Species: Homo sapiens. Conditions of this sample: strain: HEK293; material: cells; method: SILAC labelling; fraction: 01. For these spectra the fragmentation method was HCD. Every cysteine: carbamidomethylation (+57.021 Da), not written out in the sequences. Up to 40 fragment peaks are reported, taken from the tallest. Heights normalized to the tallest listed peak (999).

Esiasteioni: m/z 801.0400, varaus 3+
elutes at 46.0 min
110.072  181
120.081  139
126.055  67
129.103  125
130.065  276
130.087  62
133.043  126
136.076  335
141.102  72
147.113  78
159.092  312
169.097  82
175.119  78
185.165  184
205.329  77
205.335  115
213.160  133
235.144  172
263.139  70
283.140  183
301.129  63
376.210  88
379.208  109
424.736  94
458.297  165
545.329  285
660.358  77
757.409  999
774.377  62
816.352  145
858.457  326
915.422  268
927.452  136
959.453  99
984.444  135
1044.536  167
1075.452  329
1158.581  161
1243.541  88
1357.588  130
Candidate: YVETHGEVCPANWTPDSPTIK (prob. 90%)
PTMs: only the fixed ones | Molecular formula: C106H157N27O35S | Calculated mass: 2400.1056 Da | Neutral mass: 2400.098 Da | Order not shown by the fragments: Y1-V2, E3-E7, P10-A11, P18-I20
Annotation: 110.07 [imm(H)] | 129.10 [y1-H2O] | 130.09 [y1-NH3] | 133.04 [imm(C(cam))] | 136.08 [imm(Y)] | 141.10 [internal-PA-CO] | 147.11 [y1] | 159.09 [imm(W)] | 169.10 [internal-PA] | 235.14 [a2] | 263.14 [b2] | 283.14 [internal-PAN] | 301.13 [internal-NW] | 379.21 [y7²⁺] | 458.30 [y4] | 545.33 [y5] | 660.36 [y6] | 757.41 [y7] | 816.35 [b7] | 858.46 [y8] | 915.42 [b8] | 1044.54 [y9] | 1075.45 [b9] | 1158.58 [y10] | 1243.54 [b11] | 1357.59 [b12]